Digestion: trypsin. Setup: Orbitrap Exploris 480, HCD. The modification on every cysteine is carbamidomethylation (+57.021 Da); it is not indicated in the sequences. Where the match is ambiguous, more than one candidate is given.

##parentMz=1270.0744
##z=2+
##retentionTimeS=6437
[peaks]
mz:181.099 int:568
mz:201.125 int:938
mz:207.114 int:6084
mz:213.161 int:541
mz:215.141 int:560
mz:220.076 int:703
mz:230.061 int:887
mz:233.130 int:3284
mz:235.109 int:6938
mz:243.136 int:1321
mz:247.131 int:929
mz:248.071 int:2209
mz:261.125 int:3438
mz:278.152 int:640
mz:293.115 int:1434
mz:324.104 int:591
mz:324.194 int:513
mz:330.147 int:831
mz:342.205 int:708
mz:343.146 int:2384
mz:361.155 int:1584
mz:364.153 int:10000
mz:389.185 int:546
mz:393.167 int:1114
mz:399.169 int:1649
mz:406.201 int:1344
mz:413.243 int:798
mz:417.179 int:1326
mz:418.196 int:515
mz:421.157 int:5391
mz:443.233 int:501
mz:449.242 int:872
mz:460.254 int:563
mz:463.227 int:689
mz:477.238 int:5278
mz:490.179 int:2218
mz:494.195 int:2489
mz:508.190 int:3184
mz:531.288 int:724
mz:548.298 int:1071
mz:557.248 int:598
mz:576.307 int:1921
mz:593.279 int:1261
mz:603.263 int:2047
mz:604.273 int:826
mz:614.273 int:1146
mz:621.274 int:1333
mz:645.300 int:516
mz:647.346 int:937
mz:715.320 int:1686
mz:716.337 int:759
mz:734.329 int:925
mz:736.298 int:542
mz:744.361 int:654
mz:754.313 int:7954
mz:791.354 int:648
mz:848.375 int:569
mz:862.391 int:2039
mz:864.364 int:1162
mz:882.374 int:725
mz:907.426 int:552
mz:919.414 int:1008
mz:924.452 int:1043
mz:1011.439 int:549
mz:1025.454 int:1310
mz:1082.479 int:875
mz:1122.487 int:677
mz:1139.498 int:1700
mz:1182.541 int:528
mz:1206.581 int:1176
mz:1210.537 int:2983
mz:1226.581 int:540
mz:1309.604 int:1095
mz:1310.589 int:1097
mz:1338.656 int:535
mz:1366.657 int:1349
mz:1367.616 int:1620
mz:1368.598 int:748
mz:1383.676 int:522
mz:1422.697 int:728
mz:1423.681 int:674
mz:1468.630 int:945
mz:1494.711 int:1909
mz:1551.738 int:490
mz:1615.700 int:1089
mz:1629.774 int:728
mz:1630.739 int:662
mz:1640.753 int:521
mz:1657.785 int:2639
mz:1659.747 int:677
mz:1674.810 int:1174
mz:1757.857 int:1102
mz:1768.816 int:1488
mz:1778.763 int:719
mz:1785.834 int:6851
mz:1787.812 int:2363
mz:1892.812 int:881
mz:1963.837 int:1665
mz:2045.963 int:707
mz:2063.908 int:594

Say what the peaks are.
int SI at 201.125, a2 at 207.114, int LV at 213.161, int EL-CO at 215.141, int CS-CO at 220.076, int CS-H2O at 230.061, int PY-CO at 233.130, b2 at 235.109, int EL at 243.136, y2 at 247.131, int CS at 248.071, int PY at 261.125, int YE at 293.115, int YC at 324.104, int ELV-H2O at 324.194, int ELV at 342.205, int CSI-H2O at 343.146, int CSI at 361.155, b3 at 364.153, int YQP at 389.185, int YEL at 406.201, int ELVA at 413.243, int PYC at 421.157, a4 at 449.242, b4 at 477.238, y4 at 494.195, int PYCS at 508.190, int HQYQ at 557.248, b5 at 576.307, int PYCSI at 621.274, b6 at 647.346, y6-H2O at 736.298, b7-NH3 at 744.361, y6 at 754.313, y7-H2O at 864.364, y7 at 882.374, b8-NH3 at 907.426, b8 at 924.452, a12 at 1338.656, b12 at 1366.657, y12 at 1468.630, b13 at 1494.711, y13 at 1615.700, a14 at 1629.774, b14-NH3 at 1640.753, b14 at 1657.785, b15-NH3 at 1768.816, y14 at 1778.763, b15 at 1785.834, y15 at 1892.812, y16 at 1963.837, b17 at 2045.963

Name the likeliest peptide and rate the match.
AYELVANYFTGHQYQPYCSID [0.99]

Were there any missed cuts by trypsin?
Zero.